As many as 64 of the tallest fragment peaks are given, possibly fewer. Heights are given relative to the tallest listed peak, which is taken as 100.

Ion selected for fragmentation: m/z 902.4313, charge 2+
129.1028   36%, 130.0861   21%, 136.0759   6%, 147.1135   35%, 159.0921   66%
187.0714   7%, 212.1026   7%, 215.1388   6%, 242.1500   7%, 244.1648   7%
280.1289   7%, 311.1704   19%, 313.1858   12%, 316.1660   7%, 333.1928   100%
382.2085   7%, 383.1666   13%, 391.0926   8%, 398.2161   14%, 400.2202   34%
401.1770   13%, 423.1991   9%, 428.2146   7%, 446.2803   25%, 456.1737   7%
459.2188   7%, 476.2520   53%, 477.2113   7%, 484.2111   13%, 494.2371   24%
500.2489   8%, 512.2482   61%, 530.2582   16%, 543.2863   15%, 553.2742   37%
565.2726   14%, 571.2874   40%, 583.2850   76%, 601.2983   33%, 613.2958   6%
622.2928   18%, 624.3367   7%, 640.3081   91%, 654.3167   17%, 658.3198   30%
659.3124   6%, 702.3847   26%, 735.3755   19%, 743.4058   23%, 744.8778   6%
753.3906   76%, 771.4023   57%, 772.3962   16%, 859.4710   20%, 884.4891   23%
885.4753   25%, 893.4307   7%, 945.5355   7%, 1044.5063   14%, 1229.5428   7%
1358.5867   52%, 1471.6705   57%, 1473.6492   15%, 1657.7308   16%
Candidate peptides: {"(ac)-SGEGTEAADRNVEIWK": "highly likely"}
Calculated mass: 1802.8435 Da | Share of listed intensity explained: 32% | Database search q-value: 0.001 | Protein: Eukaryotic peptide chain release factor subunit 1 (NEMVEDRAFT_v1g185421, A7S428) | Taxon: Nematostella vectensis | Neutral mass: 1802.848 Da | Order taken from the database: S1-G2, G4-V12
Fragment annotation: 129.10 y1-H2O, 130.09 y1-NH3, 147.11 y1, 159.09 imm(W), 187.07 b2, 316.17 y2-NH3, 333.19 y2, 446.28 y3, 456.17 b5-H2O, 744.88 y13^2, 771.40 y6-NH3, 893.43 precursor-H2O^2, 1229.54 b12, 1358.59 b13, 1471.67 b14

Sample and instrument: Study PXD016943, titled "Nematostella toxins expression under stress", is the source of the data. The sample analysed here came from Nematostella vectensis. Recorded for this sample: material: whole polyps (3 females pooled); strain: North Carolina population; treatment: control (20 °C, normal conditions). The proteins underwent trypsin digestion. Fragmentation: HCD; instrument: Q Exactive.